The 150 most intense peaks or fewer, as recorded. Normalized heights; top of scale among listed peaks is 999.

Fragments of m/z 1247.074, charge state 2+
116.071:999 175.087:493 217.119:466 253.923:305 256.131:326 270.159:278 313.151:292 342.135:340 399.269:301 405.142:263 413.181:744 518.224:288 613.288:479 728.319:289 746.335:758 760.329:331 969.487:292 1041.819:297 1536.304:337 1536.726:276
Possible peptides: {"QQNTANNGEIVVAM[Oxidation]TEDDEATVK": 0.60}
Neutral mass: 2492.133 Da
Fragment annotation: 760.33 (y7-NH3) | 1536.73 (y14)

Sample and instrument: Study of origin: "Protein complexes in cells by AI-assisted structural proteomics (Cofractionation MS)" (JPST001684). The sample analysed here came from Bacillus subtilis subsp. subtilis str. 168. Experimental condition: strain: 168. Protease for the digest: trypsin. Instrument: Q Exactive.